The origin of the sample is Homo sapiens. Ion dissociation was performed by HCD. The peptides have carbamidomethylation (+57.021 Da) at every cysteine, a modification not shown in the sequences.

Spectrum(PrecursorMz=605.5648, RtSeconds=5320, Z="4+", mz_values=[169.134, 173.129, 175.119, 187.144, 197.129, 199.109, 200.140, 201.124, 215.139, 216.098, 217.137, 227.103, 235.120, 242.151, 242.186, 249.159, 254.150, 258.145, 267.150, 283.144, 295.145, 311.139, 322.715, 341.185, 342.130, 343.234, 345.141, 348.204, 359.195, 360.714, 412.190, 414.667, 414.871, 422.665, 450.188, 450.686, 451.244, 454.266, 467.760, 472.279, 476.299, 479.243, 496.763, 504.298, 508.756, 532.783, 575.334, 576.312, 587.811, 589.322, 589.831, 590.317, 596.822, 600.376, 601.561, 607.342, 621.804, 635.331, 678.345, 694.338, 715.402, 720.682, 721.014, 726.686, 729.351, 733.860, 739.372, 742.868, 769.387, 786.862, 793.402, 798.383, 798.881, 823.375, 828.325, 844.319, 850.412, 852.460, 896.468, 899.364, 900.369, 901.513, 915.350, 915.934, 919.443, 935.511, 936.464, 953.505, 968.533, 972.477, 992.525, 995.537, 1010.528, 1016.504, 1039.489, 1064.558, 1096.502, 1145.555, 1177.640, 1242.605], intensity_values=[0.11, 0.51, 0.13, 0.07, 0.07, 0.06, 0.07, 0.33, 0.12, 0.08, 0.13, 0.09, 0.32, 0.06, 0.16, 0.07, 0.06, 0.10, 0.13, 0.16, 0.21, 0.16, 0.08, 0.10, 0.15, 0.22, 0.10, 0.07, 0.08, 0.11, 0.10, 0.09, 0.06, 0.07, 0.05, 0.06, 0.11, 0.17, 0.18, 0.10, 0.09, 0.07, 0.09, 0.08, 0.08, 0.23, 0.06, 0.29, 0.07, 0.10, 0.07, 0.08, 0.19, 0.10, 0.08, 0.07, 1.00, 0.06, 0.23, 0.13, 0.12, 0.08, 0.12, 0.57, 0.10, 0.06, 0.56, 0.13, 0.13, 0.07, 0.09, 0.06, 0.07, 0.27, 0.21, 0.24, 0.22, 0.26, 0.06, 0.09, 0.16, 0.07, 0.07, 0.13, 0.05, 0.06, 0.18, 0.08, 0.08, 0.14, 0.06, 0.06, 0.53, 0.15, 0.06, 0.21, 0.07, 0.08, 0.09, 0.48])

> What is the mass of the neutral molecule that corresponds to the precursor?
Multiplying (m/z − 1.00728) by 4 gives a neutral mass of 2418.230 Da.

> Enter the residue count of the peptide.
Residues: 20.

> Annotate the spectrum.
- b5+++, 197.13
- b2+, 242.19
- internal-PED, 342.13
- y3+, 343.23
- internal-SQE, 345.14
- internal-PHL, 348.20
- b6++, 360.71
- y10+++, 414.87
- y7++, 451.24
- y4-H2O+, 454.27
- y4+, 472.28
- b4+, 476.30
- internal-PHLM, 479.24
- y8++, 508.76
- b9++, 532.78
- b10++, 589.32
- y5+, 600.38
- y10++, 621.80
- y11++, 678.35
- y17+++, 694.34
- y6+, 715.40
- y18+++, 726.69
- y12-H2O++, 733.86
- y12++, 742.87
- y19+++, 769.39
- y13-NH3++, 798.38
- y13-NH3++ M+1, 798.88
- y14++, 850.41
- y15++, 915.93
- b8+, 935.51
- y16++, 972.48
- y8+, 1016.50
- b9+, 1064.56
- y9+, 1145.56
- b10+, 1177.64
- y10+, 1242.61

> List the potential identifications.
1. IKPHLMSQELPEDWDKQ(deam)PVK: 99%

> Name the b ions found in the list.
b2, b4, b5, b6, b8, b9 and b10.

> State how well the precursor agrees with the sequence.
The m/z should be 605.5636 in theory, so the error is +2.0 ppm.

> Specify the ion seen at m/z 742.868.
The ion y12++ accounts for m/z 742.868: the last 12 residues (ELPEDWDKQPVK), charge 2+.